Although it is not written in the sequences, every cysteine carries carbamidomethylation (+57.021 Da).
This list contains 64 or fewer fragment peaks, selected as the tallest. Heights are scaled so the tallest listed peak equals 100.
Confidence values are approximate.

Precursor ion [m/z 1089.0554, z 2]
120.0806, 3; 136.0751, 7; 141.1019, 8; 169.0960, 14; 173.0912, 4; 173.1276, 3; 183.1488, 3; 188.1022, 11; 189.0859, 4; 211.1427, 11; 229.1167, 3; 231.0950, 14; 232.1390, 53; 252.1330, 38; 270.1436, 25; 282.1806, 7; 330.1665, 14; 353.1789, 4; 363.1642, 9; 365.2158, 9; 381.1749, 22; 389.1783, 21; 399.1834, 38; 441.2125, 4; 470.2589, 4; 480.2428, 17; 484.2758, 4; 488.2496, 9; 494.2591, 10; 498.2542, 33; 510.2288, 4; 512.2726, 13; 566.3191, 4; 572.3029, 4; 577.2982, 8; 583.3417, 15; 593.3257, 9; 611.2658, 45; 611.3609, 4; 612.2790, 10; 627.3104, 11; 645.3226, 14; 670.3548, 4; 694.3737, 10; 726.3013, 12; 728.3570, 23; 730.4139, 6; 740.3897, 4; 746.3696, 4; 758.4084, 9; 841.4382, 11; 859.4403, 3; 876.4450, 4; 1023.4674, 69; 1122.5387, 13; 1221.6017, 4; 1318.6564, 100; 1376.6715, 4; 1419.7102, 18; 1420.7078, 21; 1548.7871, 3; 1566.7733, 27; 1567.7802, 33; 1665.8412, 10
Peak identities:
120.0806	imm(F)
136.0751	imm(Y)
141.1019	int(PA-CO)
169.0960	int(PA)
173.0912	int(AT)
183.1488	a2
211.1427	b2
229.1167	int(EV)
231.0950	int(TE)
232.1390	y2
252.1330	int(PAT-H2O)
270.1436	int(PAT)
282.1806	b3
330.1665	int(TEV)
365.2158	b4-H2O
399.1834	int(PATE)
484.2758	a5
494.2591	b5-H2O
498.2542	int(PATEV)
510.2288	y4
512.2726	b5
593.3257	b6-H2O
645.3226	int(PATEVF)
726.3013	y6
730.4139	a7
740.3897	b7-H2O
758.4084	b7
841.4382	b8-H2O
859.4403	b8
1023.4674	y9
1122.5387	y10
1221.6017	y11
1318.6564	y12
1419.7102	y13
1420.7078	y13 M+1
1566.7733	y14
1567.7802	y14 M+1
1665.8412	y15
Peptide candidates:
1. LPATEVFTPVVPTVDTYDGR (99%)
Modified residues: none
Formula: C99H153N23O32
Cleavages seen: 12 of 19
Protein: Osteopontin (SPP1, P10451)
Position in protein: 140-159
Protein's organism: Homo sapiens
Order taken from the database: L1-P2, T4-E5, P12-V14, D15-T16, Y17-D18, G19-R20

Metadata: The sample was taken from Homo sapiens. The method of fragmentation was HCD.